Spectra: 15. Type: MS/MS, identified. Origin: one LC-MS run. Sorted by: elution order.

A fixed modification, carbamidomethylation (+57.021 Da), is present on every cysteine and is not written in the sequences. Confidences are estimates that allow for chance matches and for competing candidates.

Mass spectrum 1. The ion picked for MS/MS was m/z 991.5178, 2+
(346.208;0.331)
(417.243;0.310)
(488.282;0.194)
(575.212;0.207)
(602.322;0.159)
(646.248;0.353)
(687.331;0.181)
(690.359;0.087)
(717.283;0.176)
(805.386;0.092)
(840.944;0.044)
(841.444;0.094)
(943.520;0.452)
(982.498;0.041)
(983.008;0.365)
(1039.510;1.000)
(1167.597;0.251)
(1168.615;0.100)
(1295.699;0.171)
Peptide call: VSDATNVKKPAGPDQANAAK (prob. 90%)
Modified residues: none | Intensity explained: 60% | Source protein: Probable efflux pump periplasmic linker TtgA (ttgA, Q88N30)
Ion assignments:
| m/z | ion |
|---|---|
| 602.322 | y6 |
| 1039.510 | y11 |
| 1167.597 | y12 |
| 1295.699 | y13 |
| 840.944 | y17++ |
| 687.331 | b7 |
| 943.520 | b9 |
| 1168.615 | b12 |
| 982.498 | prec-H2O++ |
| 983.008 | prec-NH3++ |

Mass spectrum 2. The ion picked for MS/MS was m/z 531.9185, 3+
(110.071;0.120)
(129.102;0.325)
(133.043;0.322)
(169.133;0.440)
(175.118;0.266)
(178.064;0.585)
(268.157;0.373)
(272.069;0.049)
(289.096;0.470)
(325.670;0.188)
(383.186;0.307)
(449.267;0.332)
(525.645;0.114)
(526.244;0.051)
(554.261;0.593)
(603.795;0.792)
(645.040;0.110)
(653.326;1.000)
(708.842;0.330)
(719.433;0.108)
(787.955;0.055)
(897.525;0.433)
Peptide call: CQVVNLDDDFGRR (prob. 99%)
Modified residues: only the fixed ones | Intensity explained: 64% | Source protein: UDP-N-acetylmuramoyl-L-alanyl-D-glutamate--2,6-diaminopimelate ligase (murE, Q88N81)
Ion assignments:
| m/z | ion |
|---|---|
| 175.118 | y1 |
| 268.157 | y4++ |
| 325.670 | y5++ |
| 383.186 | y6++ |
| 554.261 | y9++ |
| 603.795 | y10++ |
| 653.326 | y11++ |
| 289.096 | b2 |
| 708.842 | y12-NH3++ |
| 272.069 | b2-NH3 |
| 133.043 | a1 |
| 526.244 | prec-NH3+++ |

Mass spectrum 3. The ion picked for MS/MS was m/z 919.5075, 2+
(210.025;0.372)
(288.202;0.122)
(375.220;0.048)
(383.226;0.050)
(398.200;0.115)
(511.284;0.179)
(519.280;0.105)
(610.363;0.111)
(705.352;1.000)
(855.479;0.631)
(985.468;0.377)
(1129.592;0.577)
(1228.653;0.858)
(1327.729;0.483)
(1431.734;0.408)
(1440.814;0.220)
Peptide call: GAPTALVVNQENKVELR (prob. 90%)
Modified residues: none | Intensity explained: 57% | Source protein: Probable efflux pump periplasmic linker TtgA (ttgA, Q88N30)
Ion assignments:
| m/z | ion |
|---|---|
| 288.202 | y2 |
| 1129.592 | y9 |
| 1228.653 | y10 |
| 1327.729 | y11 |
| 1440.814 | y12 |
| 855.479 | y15++ |
| 398.200 | b5 |
| 511.284 | b6 |
| 383.226 | int(PTAL) |

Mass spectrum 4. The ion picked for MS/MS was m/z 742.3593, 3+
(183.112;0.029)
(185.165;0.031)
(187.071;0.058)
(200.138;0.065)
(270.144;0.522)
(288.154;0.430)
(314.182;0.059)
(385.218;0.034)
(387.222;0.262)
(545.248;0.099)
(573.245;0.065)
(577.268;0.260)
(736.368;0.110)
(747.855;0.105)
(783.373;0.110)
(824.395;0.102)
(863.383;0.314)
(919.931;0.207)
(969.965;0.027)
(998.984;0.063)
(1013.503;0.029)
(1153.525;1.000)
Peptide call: SSIVICAGGGGIPTMYDENRK (prob. 90%)
Modified residues: only the fixed ones | Intensity explained: 86% | Source protein: Carbamate kinase (arcC, Q88P54)
Ion assignments:
| m/z | ion |
|---|---|
| 824.395 | y6 |
| 1153.525 | y9 |
| 577.268 | y9++ |
| 747.855 | y14++ |
| 783.373 | y15++ |
| 863.383 | y16++ |
| 919.931 | y17++ |
| 288.154 | b3 |
| 387.222 | b4 |
| 270.144 | b3-H2O |
| 736.368 | prec-H2O+++ |

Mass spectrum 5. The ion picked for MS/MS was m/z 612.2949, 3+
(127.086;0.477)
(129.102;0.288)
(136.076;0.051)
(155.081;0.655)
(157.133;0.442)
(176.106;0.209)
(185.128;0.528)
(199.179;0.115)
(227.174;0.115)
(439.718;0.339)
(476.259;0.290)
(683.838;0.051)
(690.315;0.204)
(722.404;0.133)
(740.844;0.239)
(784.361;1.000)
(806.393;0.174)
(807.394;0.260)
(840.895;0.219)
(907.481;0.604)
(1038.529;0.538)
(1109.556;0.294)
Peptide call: GPLSTSGIEDMRDGPFR (prob. 90%)
Modified residues: none | Intensity explained: 47% | Source protein: Dehydrogenase subunit (PP_1661, Q88MB3)
Ion assignments:
| m/z | ion |
|---|---|
| 476.259 | y4 |
| 439.718 | y7++ |
| 690.315 | y12++ |
| 740.844 | y13++ |
| 784.361 | y14++ |
| 840.895 | y15++ |
| 155.081 | b2 |
| 127.086 | a2 |

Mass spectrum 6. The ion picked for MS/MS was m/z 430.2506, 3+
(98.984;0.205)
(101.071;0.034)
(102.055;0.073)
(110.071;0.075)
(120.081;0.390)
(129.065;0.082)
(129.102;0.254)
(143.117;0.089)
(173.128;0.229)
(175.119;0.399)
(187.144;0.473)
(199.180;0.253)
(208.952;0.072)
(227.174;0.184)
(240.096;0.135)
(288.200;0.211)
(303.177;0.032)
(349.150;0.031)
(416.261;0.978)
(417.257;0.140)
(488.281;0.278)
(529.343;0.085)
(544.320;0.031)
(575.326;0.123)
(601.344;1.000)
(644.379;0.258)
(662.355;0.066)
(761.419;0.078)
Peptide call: IIFNSIGQLQR (prob. 99%)
Modified residues: none | Intensity explained: 60% | Source protein: Carboxynorspermidine/carboxyspermidine decarboxylase (nspC, Q88IS0)
Ion assignments:
| m/z | ion |
|---|---|
| 175.119 | y1 |
| 303.177 | y2 |
| 416.261 | y3 |
| 544.320 | y4 |
| 601.344 | y5 |
| 227.174 | b2 |
| 488.281 | b4 |
| 575.326 | b5 |
| 199.180 | a2 |
| 349.150 | int(FNS) |
| 101.071 | imm. Q |
| 120.081 | imm. F |

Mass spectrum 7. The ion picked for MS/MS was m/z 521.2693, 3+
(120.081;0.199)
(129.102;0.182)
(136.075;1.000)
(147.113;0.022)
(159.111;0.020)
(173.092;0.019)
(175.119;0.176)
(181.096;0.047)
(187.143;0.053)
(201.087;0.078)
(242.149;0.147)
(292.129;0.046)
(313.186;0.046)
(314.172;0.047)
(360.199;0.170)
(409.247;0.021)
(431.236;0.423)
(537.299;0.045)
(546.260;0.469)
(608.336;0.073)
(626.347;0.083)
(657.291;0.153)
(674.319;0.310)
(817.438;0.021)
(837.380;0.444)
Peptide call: EAILQAVYQDAGQR (prob. 99%)
Modified residues: none | Intensity explained: 87% | Source protein: Dipeptide ABC transporter-periplasmic binding protein (dppA-II, Q88PG6)
Ion assignments:
| m/z | ion |
|---|---|
| 175.119 | y1 |
| 360.199 | y3 |
| 431.236 | y4 |
| 546.260 | y5 |
| 674.319 | y6 |
| 837.380 | y7 |
| 201.087 | b2 |
| 314.172 | b3 |
| 626.347 | b6 |
| 657.291 | y6-NH3 |
| 409.247 | b4-H2O |
| 537.299 | b5-H2O |
| 608.336 | b6-H2O |
| 173.092 | a2 |
| 242.149 | int(LQ) |
| 292.129 | int(YQ) |
| 313.186 | int(LQA) |
| 136.075 | imm. Y |

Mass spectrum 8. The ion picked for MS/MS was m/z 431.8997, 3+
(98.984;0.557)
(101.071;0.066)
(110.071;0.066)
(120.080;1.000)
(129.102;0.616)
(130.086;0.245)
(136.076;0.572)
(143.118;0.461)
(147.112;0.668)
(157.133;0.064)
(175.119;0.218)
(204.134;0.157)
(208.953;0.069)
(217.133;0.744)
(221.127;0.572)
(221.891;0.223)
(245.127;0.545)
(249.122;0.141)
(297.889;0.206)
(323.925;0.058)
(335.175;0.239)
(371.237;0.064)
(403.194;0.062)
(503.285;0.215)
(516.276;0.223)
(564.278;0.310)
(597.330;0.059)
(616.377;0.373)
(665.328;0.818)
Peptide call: TGIPFITTQMGK (prob. 99%)
Modified residues: none | Intensity explained: 45% | Source protein: Acetolactate synthase (PP_1157, Q877U6)
Ion assignments:
| m/z | ion |
|---|---|
| 147.112 | y1 |
| 204.134 | y2 |
| 335.175 | y3 |
| 564.278 | y5 |
| 665.328 | y6 |
| 516.276 | b5 |
| 129.102 | y1-H2O |
| 130.086 | y1-NH3 |
| 101.071 | imm. Q |
| 120.080 | imm. F |

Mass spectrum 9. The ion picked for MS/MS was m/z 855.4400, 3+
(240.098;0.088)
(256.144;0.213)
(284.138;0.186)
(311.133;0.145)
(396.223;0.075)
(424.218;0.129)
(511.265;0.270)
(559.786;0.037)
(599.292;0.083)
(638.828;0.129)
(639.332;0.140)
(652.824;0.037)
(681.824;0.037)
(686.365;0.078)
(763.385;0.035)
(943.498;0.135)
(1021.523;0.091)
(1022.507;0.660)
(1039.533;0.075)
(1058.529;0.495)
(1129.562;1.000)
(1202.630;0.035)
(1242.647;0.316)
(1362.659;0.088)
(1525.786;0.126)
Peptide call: QQAIYAHLNPWIADGSIHAVTMK (prob. 90%)
Modified residues: none | Intensity explained: 88%
Ion assignments:
| m/z | ion |
|---|---|
| 686.365 | y6 |
| 943.498 | y9 |
| 1058.529 | y10 |
| 1129.562 | y11 |
| 1242.647 | y12 |
| 1525.786 | y14 |
| 763.385 | y14++ |
| 1039.533 | b9 |
| 240.098 | b2-NH3 |
| 311.133 | b3-NH3 |
| 424.218 | b4-NH3 |
| 1021.523 | b9-H2O |
| 1022.507 | b9-NH3 |
| 511.265 | b9-H2O++ |
| 559.786 | b10-H2O++ |
| 652.824 | b11-H2O++ |
| 256.144 | int(PW-CO) |
| 284.138 | int(PW) |

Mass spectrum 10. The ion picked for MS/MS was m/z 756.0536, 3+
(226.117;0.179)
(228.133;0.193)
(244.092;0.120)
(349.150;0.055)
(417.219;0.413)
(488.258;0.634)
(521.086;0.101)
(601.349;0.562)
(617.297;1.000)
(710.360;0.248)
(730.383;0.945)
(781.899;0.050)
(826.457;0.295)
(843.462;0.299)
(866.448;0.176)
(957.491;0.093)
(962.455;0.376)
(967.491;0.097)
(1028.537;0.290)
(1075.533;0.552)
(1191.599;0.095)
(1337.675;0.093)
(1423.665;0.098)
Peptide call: KAYGADQLDIYGQLIEAGQGR (prob. 90%)
Modified residues: none | Intensity explained: 74% | Source protein: Alpha-2-macroglobulin (yfhM, Q88QC4)
Ion assignments:
| m/z | ion |
|---|---|
| 417.219 | y4 |
| 488.258 | y5 |
| 617.297 | y6 |
| 730.383 | y7 |
| 843.462 | y8 |
| 1028.537 | y10 |
| 1191.599 | y11 |
| 710.360 | y13++ |
| 962.455 | b9 |
| 1075.533 | b10 |
| 1423.665 | b13 |
| 244.092 | int(DQ) |
| 349.150 | int(YGQ) |

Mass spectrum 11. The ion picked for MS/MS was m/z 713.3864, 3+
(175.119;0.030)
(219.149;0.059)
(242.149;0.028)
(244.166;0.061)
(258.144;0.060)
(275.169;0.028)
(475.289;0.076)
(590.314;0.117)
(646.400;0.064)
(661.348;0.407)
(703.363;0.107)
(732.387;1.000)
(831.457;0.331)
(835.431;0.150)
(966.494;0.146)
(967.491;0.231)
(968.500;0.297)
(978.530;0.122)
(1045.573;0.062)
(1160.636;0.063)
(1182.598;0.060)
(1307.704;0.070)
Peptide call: GKYALLLNTDAFVAADSLQK (prob. 90%)
Modified residues: none | Intensity explained: 75% | Source protein: Glycosyl transferase (PP_3135, Q88I66)
Ion assignments:
| m/z | ion |
|---|---|
| 275.169 | y2 |
| 475.289 | y4 |
| 590.314 | y5 |
| 661.348 | y6 |
| 732.387 | y7 |
| 831.457 | y8 |
| 978.530 | y9 |
| 646.400 | b6 |
| 1160.636 | b11 |
| 1307.704 | b12 |
| 258.144 | y2-NH3 |
| 968.500 | y18-NH3++ |
| 242.149 | int(LQ) |

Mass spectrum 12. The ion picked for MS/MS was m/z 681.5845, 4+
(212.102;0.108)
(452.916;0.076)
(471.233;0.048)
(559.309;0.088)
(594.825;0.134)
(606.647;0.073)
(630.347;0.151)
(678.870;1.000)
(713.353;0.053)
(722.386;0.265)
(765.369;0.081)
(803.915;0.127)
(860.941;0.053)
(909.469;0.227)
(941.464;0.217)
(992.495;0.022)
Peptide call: ADFDQVMVPNYSPAAFIPVRGEGSR (prob. 90%)
Modified residues: none | Intensity explained: 85% | Source protein: Acetylornithine aminotransferase (argD, P59319)
Ion assignments:
| m/z | ion |
|---|---|
| 559.309 | y10++ |
| 594.825 | y11++ |
| 630.347 | y12++ |
| 678.870 | y13++ |
| 452.916 | y13+++ |
| 722.386 | y14++ |
| 803.915 | y15++ |
| 860.941 | y16++ |
| 909.469 | y17++ |
| 606.647 | y17+++ |
| 212.102 | int(PN) |

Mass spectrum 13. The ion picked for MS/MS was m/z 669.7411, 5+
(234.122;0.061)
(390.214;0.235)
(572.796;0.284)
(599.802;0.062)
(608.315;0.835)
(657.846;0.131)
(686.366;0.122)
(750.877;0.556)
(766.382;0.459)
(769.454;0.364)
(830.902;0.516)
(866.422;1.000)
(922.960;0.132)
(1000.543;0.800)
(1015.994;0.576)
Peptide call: NFKHALAFTNAVGEIAEAEGHHPGLLTEWGK (prob. 90%)
Modified residues: none | Intensity explained: 94% | Source protein: Pterin-4-alpha-carbinolamine dehydratase (phhB, Q88EH2)
Ion assignments:
| m/z | ion |
|---|---|
| 1000.543 | y9 |
| 766.382 | y14++ |
| 830.902 | y15++ |
| 866.422 | y16++ |
| 922.960 | y17++ |
| 1015.994 | y19++ |
| 390.214 | b3 |
| 572.796 | b10++ |
| 608.315 | b11++ |
| 657.846 | b12++ |
| 686.366 | b13++ |
| 750.877 | b14++ |
| 599.802 | b11-NH3++ |
| 234.122 | a2 |

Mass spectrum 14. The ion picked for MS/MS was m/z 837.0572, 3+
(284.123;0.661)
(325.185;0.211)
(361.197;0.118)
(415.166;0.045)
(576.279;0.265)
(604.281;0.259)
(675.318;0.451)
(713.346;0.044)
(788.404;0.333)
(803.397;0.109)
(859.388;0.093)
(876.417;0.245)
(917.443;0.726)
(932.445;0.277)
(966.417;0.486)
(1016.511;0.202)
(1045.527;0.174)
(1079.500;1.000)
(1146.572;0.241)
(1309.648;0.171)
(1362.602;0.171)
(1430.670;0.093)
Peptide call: GTTYREEEIPADMVELANEWR (prob. 90%)
Modified residues: none | Intensity explained: 71% | Source protein: Elongation factor G 1 (fusA, Q88QN8)
Ion assignments:
| m/z | ion |
|---|---|
| 361.197 | y2 |
| 604.281 | y4 |
| 675.318 | y5 |
| 788.404 | y6 |
| 917.443 | y7 |
| 1016.511 | y8 |
| 1430.670 | y12 |
| 966.417 | b8 |
| 1079.500 | b9 |
| 1362.602 | b12 |
| 284.123 | int(PAD) |
| 415.166 | int(PADM) |

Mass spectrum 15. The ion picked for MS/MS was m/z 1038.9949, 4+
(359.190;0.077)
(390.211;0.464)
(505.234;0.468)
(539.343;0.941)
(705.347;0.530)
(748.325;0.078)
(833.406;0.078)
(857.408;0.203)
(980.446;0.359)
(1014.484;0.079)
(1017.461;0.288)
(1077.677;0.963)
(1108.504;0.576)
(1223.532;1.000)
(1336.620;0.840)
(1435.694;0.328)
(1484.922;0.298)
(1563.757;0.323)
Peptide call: TSAVEMESTVSNLNITDAQSAQQAIQVLDGAM[+15.9949]QSLDSQR (prob. 90%)
Modified residues: oxidation on M32 | Intensity explained: 69% | Source protein: Flagellin (fliC, Q88ES5)
Ion assignments:
| m/z | ion |
|---|---|
| 390.211 | y3 |
| 505.234 | y4 |
| 705.347 | y6 |
| 833.406 | y7 |
| 980.446 | y8 |
| 1108.504 | y10 |
| 1223.532 | y11 |
| 1336.620 | y12 |
| 1435.694 | y13 |
| 1563.757 | y14 |
| 359.190 | b4 |
| 748.325 | b7 |
| 1017.461 | b10-H2O |

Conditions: Material from Pseudomonas putida KT2440 was analysed. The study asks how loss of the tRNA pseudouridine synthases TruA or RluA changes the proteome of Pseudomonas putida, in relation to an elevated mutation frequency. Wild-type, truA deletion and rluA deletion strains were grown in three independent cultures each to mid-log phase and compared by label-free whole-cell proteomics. Sample details: strain: PaW85 (KT2440 isogenic); material: whole cells; genotype: rluA deletion; medium: M9 glucose + casamino acids; time: mid-log phase. Proteins were digested with trypsin. The instrument in this experiment was LTQ Orbitrap XL.